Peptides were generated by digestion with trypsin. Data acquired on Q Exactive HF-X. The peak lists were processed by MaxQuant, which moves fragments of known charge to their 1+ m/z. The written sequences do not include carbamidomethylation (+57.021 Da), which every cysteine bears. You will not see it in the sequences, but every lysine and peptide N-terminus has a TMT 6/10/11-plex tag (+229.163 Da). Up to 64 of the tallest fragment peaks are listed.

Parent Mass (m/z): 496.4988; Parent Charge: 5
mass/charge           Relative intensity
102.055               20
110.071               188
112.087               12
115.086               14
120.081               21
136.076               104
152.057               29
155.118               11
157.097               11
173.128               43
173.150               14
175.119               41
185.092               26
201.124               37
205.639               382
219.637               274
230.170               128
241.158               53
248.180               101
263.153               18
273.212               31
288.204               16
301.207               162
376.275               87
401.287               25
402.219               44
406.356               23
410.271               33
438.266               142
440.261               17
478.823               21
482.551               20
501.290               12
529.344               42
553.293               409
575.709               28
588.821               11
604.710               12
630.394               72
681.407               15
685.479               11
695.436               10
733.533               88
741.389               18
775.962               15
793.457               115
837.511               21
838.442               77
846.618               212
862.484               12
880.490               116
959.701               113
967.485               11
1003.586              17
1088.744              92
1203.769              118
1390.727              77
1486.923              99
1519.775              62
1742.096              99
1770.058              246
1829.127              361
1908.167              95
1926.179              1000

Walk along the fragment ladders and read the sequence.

Precursor (5+) at m/z 496.4988: neutral mass 2477.458 Da.

The y series is read from the C-terminus and starts from water plus a proton (19.018):
y1 376.275: +357.257 = K(+229.16)
y2 733.533: +357.258 = K(+229.16)
y3 846.618: +113.085 = L/I
y4 959.701: +113.083 = L/I
y5 1088.744: +129.043 = E
y6 1203.769: +115.025 = D
y(n) 1486.923: +283.154 = residues left unassigned
y(n) 1742.096: +255.173 = a gap that could be R + V
y(n) 1829.127: +87.031 = S
y(n) 1926.179: +97.052 = P
Delta mass, final y ion to intact peptide (MH+): 552.29 = a gap that could be H + W, after taking off the terminal +229.16

b series read N-terminus first; origin at a proton (1.007):
b1 301.207: +300.200 = A with the terminal +229.16
b2 438.266: +137.059 = H
b3 553.293: +115.027 = D
b(n) 1390.727: +837.434 = residues left unassigned
b(n) 1519.775: +129.048 = E

So far the sequence reads AHDPS<gap 255.173><gap 283.154>DELLKK, with masses in place of the unread parts. L is written for L/I.

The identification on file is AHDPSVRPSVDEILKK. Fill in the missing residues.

255.173: VR, 255.170 by calculation
283.154: PSV, 283.153 by calculation
Total: 2477.457 Da calculated, 2477.458 Da from the precursor.

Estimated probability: 0.99
Ion assignments: 1926.179 y13, 553.293 b3, 1829.127 y12, 219.637 b2(2+), 846.618 y3, 110.071 immonium H, 301.207 b1, 438.266 b2, 230.170 whole tag, 1203.769 y6, 959.701 y4, 1486.923 y9, 1742.096 y11, 1908.167 y13-H2O, 1088.744 y5, 733.533 y2, 376.275 y1, 1390.727 b11, 1519.775 b12, 410.271 a2, 273.212 a1, 185.092 internal-PS, 102.055 immonium E, 440.261 internal-PSVR, 112.087 immonium R-NH3, 157.097 internal-PS-CO, 588.821 b9(2+), 695.436 y8(2+)